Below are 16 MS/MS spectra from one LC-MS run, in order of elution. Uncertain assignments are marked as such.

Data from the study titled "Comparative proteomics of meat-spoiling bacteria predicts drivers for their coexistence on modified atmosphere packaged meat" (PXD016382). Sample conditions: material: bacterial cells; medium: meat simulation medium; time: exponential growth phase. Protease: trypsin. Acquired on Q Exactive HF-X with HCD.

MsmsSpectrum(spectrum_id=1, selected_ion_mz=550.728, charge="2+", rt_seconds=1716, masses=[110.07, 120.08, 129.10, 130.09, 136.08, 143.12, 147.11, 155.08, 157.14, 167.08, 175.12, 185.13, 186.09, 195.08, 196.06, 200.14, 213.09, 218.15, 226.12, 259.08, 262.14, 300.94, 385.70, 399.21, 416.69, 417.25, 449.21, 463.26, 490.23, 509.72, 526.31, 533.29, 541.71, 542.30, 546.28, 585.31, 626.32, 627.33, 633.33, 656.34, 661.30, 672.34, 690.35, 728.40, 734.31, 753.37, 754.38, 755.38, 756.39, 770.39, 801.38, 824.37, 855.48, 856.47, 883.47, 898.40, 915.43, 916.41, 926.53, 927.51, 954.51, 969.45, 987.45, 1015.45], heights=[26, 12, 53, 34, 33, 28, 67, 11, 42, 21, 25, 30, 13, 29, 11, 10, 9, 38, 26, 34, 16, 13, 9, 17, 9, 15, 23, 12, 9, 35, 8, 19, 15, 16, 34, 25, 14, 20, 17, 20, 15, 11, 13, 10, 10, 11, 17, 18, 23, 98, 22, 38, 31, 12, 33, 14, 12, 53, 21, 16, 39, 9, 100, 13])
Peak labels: -
Possible sequences: unknown
Neutral mass: 1099.441 Da

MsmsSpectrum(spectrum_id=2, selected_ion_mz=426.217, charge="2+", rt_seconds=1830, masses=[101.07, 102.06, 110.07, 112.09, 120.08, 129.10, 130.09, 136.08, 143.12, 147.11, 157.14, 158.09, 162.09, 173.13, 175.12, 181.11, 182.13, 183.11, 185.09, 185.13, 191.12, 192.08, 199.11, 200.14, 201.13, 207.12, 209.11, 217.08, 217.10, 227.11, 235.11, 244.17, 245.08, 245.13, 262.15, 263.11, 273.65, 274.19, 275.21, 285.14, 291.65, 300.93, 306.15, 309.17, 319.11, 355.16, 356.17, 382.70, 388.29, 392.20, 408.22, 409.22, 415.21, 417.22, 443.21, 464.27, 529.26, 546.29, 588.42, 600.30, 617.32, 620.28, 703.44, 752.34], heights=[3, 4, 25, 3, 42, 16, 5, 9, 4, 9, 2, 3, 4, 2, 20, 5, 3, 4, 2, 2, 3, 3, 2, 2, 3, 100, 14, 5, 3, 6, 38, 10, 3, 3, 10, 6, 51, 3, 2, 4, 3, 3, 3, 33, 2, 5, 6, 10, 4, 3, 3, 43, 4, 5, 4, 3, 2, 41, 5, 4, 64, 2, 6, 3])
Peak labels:
110.07  imm. H
112.09  imm. R-NH3
120.08  imm. F
158.09  y1-NH3
175.12  y1
181.11  int. AH-CO
207.12  a2
209.11  int. AH
217.10  b2-H2O
235.11  b2
245.13  y2-NH3
262.15  y2
273.65  y4(2+)
285.14  int. HF
306.15  b3
309.17  y5(2+)
356.17  int. FAH
382.70  y6(2+)
392.20  y3-NH3
409.22  y3
415.21  a4
443.21  b4
529.26  y4-NH3
546.29  y4
600.30  y5-NH3
617.32  y5
Possible sequences:
- SFAHFSR: very strong, 99%
Monoisotopic mass: 850.4086 Da
Share of listed intensity explained: 77%
Neutral mass: 850.419 Da
Stretches of unproven order: none

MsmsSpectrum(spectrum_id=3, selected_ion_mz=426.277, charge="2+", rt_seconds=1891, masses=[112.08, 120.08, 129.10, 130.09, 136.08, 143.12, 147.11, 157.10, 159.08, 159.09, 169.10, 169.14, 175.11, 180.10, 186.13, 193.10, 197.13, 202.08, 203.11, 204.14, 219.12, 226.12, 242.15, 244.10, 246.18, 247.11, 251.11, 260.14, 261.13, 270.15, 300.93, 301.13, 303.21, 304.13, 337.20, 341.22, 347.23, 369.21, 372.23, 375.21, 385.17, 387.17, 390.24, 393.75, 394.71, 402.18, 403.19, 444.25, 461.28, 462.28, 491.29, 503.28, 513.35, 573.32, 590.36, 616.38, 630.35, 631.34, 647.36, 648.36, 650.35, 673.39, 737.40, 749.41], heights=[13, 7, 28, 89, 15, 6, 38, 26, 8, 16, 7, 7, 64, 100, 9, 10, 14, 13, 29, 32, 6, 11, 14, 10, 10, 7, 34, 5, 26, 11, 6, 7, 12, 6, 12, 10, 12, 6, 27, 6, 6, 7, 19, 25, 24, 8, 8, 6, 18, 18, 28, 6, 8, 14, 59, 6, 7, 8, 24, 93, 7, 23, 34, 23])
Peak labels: -
Possible sequences: no peptide assigned
Neutral mass: 850.539 Da

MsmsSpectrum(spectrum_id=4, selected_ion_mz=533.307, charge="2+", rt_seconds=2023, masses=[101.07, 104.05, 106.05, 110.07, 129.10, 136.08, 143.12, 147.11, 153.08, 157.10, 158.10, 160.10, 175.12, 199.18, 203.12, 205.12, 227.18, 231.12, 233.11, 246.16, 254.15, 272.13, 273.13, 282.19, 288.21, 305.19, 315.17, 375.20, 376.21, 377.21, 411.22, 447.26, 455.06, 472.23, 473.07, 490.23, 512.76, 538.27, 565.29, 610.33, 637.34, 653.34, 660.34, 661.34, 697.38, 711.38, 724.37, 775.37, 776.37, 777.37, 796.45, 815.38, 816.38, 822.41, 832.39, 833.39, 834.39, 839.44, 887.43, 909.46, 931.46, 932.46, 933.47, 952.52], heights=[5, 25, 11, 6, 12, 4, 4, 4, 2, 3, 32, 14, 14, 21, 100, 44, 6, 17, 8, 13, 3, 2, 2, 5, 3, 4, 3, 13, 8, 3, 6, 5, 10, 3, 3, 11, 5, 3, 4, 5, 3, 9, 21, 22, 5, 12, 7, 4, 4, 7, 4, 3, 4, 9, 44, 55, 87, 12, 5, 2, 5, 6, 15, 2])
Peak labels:
101.07  imm. Q
129.10  y1-H2O
136.08  imm. Y
147.11  y1
199.18  a2
227.18  b2
305.19  y3
411.22  y8-H2O(2+)
447.26  y5
610.33  y6
711.38  y7
822.41  y8-NH3
839.44  y8
952.52  y9
Possible sequences:
- LLQTYAAGTK: strong, 90%
Monoisotopic mass: 1064.5866 Da
Share of listed intensity explained: 13%
Neutral mass: 1064.599 Da
Stretches of unproven order: G8-T9
Looks chimeric with: MVGDGIDEAR [z=2] - y1 175.12, b2 231.12, y2 246.16, y3 375.20, y4 490.23, y6 660.34, y7 775.37, y8 832.39, y9 931.46

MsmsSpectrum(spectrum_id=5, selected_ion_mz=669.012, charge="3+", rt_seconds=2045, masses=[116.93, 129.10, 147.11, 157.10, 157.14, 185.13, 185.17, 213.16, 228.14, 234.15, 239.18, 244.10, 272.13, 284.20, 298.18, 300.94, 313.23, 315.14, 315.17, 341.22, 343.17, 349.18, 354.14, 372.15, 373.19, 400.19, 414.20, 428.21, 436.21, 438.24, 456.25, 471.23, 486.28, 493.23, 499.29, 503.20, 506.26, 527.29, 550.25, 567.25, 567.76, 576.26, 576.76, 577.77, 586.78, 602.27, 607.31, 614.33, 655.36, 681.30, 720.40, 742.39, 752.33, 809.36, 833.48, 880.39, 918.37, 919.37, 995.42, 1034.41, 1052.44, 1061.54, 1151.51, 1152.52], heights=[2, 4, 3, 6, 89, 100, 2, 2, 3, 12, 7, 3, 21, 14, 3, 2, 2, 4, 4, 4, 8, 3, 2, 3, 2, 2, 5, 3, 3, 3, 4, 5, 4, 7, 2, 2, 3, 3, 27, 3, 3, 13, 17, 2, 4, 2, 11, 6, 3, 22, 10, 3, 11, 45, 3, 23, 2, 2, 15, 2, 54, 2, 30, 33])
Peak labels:
129.10  y1-H2O
147.11  y1
486.28  b4
506.26  y5
577.77  b10-H2O(2+)
586.78  b10(2+)
607.31  y6
614.33  b5
720.40  y7
742.39  b6
833.48  y8
Possible sequences:
- RTDLQQNDNSLITSNSAK: strong, 90%
Monoisotopic mass: 2003.9872 Da
Share of listed intensity explained: 7%
Neutral mass: 2004.014 Da
Stretches of unproven order: R1-L4, N7-S10, S14-A17
Looks chimeric with: AIVGDAGAMGGSDSK [z=2] - b2 185.13, y2 234.15, b3 284.20, b4 341.22, y3 349.18, y4 436.21, b5 456.25, y5 493.23, b6 527.29, y6 550.25, y7 681.30, y8 752.33, y9 809.36, y10 880.39, y11 995.42, y12 1052.44, y13 1151.51

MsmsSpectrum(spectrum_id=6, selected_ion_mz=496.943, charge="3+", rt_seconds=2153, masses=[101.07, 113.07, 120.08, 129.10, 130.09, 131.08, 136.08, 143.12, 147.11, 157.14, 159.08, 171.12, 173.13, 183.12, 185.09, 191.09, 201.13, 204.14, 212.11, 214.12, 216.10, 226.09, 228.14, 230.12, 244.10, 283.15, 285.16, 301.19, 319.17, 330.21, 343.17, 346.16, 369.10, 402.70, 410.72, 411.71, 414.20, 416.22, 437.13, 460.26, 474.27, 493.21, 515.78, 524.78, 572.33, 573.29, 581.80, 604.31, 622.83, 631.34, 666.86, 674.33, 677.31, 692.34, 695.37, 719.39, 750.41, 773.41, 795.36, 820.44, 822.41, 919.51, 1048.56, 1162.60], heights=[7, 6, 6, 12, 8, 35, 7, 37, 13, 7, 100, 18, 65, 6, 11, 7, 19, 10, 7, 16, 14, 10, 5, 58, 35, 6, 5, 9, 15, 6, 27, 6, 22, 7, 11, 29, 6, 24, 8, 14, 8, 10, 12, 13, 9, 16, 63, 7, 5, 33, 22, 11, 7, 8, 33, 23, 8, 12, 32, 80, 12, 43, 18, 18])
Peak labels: -
Possible sequences: no peptide assigned
Neutral mass: 1487.807 Da

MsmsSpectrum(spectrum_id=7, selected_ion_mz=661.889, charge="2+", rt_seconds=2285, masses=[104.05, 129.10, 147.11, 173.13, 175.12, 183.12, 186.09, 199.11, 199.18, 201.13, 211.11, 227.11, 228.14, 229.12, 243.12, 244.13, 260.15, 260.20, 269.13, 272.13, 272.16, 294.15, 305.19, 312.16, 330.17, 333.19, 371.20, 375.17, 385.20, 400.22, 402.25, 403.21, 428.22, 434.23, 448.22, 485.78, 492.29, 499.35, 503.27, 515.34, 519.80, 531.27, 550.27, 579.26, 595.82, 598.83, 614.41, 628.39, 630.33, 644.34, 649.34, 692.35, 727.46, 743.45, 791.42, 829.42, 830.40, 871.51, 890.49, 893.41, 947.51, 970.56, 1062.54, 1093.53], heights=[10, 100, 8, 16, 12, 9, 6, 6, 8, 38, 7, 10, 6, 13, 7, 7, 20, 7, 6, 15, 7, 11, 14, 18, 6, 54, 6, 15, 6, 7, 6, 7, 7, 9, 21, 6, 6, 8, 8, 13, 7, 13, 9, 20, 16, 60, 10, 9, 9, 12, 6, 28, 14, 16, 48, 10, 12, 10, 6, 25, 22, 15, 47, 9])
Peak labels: -
Possible sequences: no reliable match
Neutral mass: 1321.763 Da

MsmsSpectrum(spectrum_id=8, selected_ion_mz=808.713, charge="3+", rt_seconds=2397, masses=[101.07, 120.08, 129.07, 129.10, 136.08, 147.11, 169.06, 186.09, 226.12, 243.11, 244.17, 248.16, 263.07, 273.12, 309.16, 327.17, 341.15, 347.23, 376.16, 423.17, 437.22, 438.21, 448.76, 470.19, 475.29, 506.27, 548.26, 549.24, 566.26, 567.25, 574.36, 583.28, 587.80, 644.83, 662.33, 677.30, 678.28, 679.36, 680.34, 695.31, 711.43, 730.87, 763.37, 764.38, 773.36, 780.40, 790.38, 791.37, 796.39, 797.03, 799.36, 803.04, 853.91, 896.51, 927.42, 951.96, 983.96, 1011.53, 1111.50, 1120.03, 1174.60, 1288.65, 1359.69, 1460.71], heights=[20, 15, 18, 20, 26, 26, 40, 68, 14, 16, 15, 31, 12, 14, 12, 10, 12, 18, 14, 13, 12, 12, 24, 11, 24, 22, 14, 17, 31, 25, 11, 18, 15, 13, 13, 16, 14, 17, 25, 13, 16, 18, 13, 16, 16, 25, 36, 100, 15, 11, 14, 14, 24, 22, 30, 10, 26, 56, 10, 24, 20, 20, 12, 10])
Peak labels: -
Possible sequences: not identified
Neutral mass: 2423.117 Da

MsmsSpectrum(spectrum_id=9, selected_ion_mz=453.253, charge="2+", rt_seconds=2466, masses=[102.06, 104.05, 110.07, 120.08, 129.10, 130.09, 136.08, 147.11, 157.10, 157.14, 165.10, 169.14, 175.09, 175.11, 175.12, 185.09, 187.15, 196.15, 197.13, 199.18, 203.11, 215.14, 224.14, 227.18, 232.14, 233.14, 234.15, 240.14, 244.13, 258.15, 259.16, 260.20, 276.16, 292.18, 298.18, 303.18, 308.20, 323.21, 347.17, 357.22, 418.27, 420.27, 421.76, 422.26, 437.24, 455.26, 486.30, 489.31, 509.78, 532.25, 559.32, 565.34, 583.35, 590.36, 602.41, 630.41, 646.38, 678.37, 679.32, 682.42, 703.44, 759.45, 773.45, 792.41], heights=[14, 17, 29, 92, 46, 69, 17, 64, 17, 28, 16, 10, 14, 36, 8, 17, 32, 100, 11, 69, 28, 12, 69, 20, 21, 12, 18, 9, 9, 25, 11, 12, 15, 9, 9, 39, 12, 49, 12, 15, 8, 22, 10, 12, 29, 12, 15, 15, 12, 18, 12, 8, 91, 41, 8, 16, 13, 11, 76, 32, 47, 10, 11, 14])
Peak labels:
120.08  imm. F
175.12  y1
199.18  a2
227.18  b2
303.18  y2
532.25  y4
679.32  y5
792.41  y6
Possible sequences:
- LLFNDQR: moderate, 75%
Neutral mass: 904.491 Da
Looks chimeric with: TTLTAAISK [z=2] - y1 147.11, b2 203.11, y2 234.15, y4 418.27, y5 489.31, b6 559.32, y6 590.36, y7 703.44

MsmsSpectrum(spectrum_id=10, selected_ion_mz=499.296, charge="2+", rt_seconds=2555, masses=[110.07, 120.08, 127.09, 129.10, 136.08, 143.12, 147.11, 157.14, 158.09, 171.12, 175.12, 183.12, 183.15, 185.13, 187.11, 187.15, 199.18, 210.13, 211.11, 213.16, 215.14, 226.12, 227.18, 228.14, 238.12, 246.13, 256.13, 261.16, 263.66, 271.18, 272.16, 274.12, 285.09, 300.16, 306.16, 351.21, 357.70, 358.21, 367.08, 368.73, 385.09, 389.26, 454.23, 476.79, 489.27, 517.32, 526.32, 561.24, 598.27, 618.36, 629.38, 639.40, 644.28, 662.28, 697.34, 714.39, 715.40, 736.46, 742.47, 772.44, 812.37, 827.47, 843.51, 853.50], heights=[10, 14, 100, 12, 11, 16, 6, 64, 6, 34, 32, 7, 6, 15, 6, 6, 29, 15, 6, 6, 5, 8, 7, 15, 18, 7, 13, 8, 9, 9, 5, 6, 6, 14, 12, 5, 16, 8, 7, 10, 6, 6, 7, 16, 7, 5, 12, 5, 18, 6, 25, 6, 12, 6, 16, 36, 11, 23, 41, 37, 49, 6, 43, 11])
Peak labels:
129.10  y1-H2O
143.12  a2
147.11  y1
171.12  b2
261.16  y2
357.70  y6(2+)
489.27  y4
714.39  y6
827.47  y7
Possible sequences:
- VALPQLDNK: very strong, 99%
Monoisotopic mass: 996.5604 Da
Share of listed intensity explained: 14%
Neutral mass: 996.577 Da
Stretches of unproven order: V1-A2, P4-Q5, L6-D7

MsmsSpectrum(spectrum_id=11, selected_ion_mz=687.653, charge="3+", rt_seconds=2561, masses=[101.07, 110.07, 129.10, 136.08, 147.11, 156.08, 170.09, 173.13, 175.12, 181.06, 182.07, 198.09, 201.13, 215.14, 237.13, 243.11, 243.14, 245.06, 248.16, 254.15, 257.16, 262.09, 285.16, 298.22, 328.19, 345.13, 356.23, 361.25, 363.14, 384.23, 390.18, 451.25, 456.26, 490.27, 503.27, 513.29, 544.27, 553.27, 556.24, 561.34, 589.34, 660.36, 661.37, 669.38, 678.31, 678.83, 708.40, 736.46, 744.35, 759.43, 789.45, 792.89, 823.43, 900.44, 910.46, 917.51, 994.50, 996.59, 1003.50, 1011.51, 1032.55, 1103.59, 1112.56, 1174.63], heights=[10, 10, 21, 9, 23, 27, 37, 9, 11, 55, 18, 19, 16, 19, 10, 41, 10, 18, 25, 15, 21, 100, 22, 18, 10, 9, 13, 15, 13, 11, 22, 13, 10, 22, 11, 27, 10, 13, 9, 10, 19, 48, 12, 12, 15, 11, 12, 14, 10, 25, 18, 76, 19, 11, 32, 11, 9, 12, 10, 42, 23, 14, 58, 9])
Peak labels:
101.07  imm. Q
110.07  imm. H
129.10  y1-H2O
147.11  y1
198.09  b2-CH4SO
245.06  b2-NH3
262.09  b2
345.13  b3-H2O
363.14  b3
553.27  y5
792.89  y14(2+)
900.44  y16(2+)
994.50  y9
Possible sequences:
- NM(ox)TNPPQHMAEQLGFSDK: strong, 90%
Monoisotopic mass: 2059.9092 Da
Share of listed intensity explained: 25%
Neutral mass: 2059.937 Da
Stretches of unproven order: N1-M2, P5-M9, A10-L13, G14-D17

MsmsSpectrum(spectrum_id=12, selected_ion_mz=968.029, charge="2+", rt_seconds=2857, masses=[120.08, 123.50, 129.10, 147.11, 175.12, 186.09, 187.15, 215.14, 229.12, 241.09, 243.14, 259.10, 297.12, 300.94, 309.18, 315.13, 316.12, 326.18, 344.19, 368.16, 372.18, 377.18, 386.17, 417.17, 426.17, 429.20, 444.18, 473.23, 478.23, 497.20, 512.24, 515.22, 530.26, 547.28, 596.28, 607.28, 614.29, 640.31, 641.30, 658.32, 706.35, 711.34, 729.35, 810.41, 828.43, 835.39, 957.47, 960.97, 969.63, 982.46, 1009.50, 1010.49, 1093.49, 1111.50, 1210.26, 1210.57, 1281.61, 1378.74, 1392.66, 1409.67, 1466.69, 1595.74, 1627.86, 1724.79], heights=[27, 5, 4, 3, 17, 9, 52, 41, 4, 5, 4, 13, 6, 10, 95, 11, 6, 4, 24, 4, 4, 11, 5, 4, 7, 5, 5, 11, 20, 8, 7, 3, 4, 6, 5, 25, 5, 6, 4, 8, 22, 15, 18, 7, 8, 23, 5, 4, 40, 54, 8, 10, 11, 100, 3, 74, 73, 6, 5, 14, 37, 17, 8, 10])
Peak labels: -
Possible sequences: no reliable match
Neutral mass: 1934.043 Da

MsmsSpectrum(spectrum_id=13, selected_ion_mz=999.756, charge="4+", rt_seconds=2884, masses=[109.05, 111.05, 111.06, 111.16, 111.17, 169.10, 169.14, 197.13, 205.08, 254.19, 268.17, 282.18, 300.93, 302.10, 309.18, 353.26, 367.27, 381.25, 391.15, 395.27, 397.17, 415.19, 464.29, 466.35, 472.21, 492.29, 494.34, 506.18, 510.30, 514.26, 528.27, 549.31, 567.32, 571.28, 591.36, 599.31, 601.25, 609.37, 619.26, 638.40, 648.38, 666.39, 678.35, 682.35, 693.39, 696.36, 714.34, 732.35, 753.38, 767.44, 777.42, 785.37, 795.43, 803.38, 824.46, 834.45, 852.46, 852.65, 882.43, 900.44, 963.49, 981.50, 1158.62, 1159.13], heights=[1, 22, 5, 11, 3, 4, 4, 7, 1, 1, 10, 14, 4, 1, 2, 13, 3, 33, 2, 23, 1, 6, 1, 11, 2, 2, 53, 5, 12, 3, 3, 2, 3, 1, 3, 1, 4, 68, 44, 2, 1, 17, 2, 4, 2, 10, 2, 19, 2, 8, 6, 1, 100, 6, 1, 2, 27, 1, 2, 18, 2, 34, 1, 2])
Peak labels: -
Possible sequences: no reliable match
Neutral mass: 3994.995 Da

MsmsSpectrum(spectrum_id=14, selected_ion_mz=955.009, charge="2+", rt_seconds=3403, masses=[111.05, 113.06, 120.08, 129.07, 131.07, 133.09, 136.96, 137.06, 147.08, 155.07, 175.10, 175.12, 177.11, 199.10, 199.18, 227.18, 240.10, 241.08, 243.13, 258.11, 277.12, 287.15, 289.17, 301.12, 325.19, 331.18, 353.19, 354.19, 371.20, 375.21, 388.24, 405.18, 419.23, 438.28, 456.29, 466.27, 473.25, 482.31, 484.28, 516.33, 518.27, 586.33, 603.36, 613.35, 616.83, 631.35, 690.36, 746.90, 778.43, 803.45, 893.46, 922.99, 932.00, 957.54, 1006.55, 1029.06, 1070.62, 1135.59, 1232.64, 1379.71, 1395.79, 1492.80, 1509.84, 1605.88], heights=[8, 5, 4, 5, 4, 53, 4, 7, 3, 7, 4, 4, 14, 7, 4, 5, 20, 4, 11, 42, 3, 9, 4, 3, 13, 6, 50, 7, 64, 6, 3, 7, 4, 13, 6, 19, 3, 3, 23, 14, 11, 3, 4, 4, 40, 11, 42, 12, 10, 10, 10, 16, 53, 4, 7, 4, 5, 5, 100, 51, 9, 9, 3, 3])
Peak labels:
175.12  y1
301.12  b3
482.31  y4
746.90  y14-NH3(2+)
957.54  y9
1070.62  y10
1395.79  y13
1492.80  y14-NH3
1509.84  y14
Possible sequences:
- ENGVNPDILAMTATPIPR: strong, 90%
Monoisotopic mass: 1907.9775 Da
Share of listed intensity explained: 6%
Neutral mass: 1908.003 Da
Stretches of unproven order: E1-G3, P6-I8, A10-T14, P15-P17

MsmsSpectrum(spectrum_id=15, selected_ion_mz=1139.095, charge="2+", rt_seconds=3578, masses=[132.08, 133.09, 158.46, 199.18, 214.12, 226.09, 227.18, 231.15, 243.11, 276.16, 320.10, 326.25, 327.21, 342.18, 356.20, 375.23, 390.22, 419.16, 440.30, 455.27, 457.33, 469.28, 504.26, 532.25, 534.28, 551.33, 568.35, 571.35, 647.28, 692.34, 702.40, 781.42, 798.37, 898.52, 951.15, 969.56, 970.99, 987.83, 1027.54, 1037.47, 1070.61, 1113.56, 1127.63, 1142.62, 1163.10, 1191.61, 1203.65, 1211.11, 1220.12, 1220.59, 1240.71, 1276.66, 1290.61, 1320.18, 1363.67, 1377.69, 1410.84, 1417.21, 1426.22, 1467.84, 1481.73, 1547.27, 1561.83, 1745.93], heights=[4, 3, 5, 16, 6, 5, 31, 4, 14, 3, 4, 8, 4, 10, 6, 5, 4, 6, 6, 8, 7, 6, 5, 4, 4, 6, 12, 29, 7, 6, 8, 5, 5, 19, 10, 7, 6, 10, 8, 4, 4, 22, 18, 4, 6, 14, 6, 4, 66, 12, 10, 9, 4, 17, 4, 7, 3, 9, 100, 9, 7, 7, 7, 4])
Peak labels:
276.16  y2
320.10  int. GDM(ox)
375.23  y3
419.16  b4
504.26  a5
532.25  b5
571.35  y5
647.28  b6
702.40  y6
898.52  y8
969.56  y9
1037.47  b10
1070.61  y10
1127.63  y11
1240.71  y12
1467.84  y15
1745.93  y17
Possible sequences:
- VGDM(ox)IDYGGLLGTAPVMPVVEK: very strong, 99%
Monoisotopic mass: 2276.1432 Da
Share of listed intensity explained: 22%
Neutral mass: 2276.175 Da
Stretches of unproven order: V1-M4, G8-L10, P15-V16, P18-V19, E21-K22

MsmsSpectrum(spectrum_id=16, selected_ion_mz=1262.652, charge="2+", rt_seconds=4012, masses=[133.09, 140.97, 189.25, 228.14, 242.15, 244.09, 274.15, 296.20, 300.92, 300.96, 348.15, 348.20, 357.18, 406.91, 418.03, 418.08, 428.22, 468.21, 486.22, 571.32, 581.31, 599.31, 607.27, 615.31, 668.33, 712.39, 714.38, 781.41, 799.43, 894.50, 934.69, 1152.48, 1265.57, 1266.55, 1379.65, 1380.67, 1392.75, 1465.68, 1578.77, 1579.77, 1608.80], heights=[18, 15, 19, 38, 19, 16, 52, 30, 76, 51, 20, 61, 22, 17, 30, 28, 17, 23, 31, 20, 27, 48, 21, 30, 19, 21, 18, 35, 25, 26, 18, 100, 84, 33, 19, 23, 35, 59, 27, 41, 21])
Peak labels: -
Possible sequences: none found
Neutral mass: 2523.289 Da